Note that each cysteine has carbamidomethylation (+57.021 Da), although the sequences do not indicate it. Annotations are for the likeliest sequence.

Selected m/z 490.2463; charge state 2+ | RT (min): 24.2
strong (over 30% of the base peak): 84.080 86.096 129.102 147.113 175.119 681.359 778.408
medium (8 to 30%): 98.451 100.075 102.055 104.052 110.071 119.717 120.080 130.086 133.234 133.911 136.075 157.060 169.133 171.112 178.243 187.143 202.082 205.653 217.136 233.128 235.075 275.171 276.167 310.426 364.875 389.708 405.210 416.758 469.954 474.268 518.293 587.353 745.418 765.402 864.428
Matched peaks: 175.119 y1 | 276.167 y2 | 405.210 y3 | 518.293 y4 | 681.359 y5 | 778.408 y6 | 389.708 y6++ | 202.082 b2 | 86.096 Imm-L/I | 102.055 Imm-E | 136.075 Imm-Y
Top candidate: SNPYIETR
P(correct): 99%
Mods: none
Theoretical neutral mass: 978.4771 Da
Precursor mass error: +1.0 ppm
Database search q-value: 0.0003

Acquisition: The sample was taken from Prevotella intermedia ATCC 25611 = DSM 20706. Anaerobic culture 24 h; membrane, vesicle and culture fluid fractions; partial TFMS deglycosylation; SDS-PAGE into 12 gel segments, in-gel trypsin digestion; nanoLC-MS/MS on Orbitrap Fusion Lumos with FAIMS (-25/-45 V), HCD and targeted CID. Conditions of this sample: strain: ATCC 25611; medium: brain-heart infusion and tryptic soy broth with hemin, vitamin K and cysteine; time: 24 h growth. The sample was digested using trypsin. MS instrument: Orbitrap Fusion Lumos.